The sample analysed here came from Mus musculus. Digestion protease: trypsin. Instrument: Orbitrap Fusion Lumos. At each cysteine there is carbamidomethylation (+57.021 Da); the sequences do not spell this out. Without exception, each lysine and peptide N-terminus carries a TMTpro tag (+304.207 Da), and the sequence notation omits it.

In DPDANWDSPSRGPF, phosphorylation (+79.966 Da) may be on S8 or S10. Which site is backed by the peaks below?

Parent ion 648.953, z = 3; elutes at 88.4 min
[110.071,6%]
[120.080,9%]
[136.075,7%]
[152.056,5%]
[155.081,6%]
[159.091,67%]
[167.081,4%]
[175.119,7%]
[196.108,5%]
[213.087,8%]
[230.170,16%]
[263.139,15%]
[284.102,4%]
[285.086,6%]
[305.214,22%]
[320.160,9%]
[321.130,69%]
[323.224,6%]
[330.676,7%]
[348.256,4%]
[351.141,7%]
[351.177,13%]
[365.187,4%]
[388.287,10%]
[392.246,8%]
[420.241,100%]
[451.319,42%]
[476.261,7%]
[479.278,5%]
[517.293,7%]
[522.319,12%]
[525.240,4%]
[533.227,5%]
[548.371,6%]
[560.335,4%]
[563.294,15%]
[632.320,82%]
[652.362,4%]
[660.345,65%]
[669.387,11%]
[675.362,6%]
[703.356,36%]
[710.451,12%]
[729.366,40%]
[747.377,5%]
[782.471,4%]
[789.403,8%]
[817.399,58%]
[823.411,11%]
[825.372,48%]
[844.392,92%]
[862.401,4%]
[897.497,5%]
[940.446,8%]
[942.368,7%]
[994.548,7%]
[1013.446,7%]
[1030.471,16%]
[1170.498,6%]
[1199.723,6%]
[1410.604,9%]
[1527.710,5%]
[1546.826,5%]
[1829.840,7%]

Take y6++ at 330.676, y5 at 563.294 and y6 at 660.345: this evidence fits S8 and not S10. So it is S8: DPDANWDS(+79.97)PSRGPF.

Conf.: confident
Ions assigned: 120.080 imm F; 155.081 int GP; 159.091 imm W; 213.087 int PD; 263.139 y2; 305.214 tag ion; 320.160 y3; 330.676 y6++; 365.187 y7-H3PO4++; 392.246 a1; 420.241 b1; 476.261 y4; 517.293 b2; 563.294 y5; 632.320 b3; 660.345 y6; 675.362 a4; 703.356 b4; 729.366 y7-H3PO4; 789.403 a5; 817.399 b5; 844.392 y8-H3PO4; 942.368 y8; 1030.471 y9-H3PO4; 1527.710 b11-H3PO4